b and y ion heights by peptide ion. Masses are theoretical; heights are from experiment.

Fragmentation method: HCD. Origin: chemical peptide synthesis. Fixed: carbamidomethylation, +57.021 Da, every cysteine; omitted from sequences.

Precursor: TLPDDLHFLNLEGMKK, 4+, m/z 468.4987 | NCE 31
147.11  48% [y1],
215.14  71% [b2],
275.21  33% [y2],
353.20  6% [y6++],
463.27  76% [y4],
540.30  7% [y9++],
552.95  87% [y14+++],
592.31  60% [y5],
608.83  39% [y10++],
665.37  10% [y11++],
705.40  36% [y6],
722.88  26% [y12++],
780.40  71% [y13++],
819.44  100% [y7],
932.52  52% [y8],
1079.59  35% [y9]

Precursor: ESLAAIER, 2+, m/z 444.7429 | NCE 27
175.12  12% [y1],
217.08  10% [b2],
244.65  1% [y4++],
280.16  2% [y5++],
304.16  21% [y2],
330.17  4% [b3],
336.71  4% [y6++],
380.22  1% [y7++],
401.20  1% [b4],
417.25  49% [y3],
488.28  100% [y4],
559.32  90% [y5],
672.40  21% [y6],
759.44  5% [y7]

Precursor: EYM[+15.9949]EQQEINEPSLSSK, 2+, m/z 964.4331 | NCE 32
147.11  5% [y1],
234.14  10% [y2],
293.11  5% [b2],
321.18  29% [y3],
434.26  10% [y4],
440.15  12% [b3],
521.29  8% [y5],
569.19  3% [b4],
618.35  100% [y6],
697.25  2% [b5],
747.39  13% [y7],
861.43  33% [y8],
954.35  3% [b7],
974.52  20% [y9],
1067.44  1% [b8],
1103.56  20% [y10],
1231.62  11% [y11],
1310.52  1% [b10],
1359.68  4% [y12],
1488.72  6% [y13]

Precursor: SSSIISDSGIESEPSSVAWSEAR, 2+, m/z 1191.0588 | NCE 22
175.12  5% [y1],
246.16  5% [y2],
375.19  12% [b4],
462.23  20% [y4],
488.27  15% [b5],
648.31  20% [y5],
690.33  4% [b7],
719.35  37% [y6],
777.36  5% [b8],
818.42  4% [y7],
834.38  7% [b9],
947.47  31% [b10],
1003.97  7% [y19++],
1076.51  11% [b11],
1089.53  100% [y10],
1104.03  4% [y21++],
1163.54  11% [b12],
1218.57  20% [y11],
1292.59  33% [b13],
1305.61  31% [y12],
1434.65  50% [y13],
1547.73  11% [y14],
1919.89  7% [b19]

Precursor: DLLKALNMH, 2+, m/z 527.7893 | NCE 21
156.08  100% [y1],
229.12  38% [b2],
342.20  15% [b3],
401.16  11% [y3],
413.73  13% [y7++],
470.28  15% [y8++],
585.28  19% [y5],
713.38  21% [y6],
826.46  14% [y7],
899.50  18% [b8]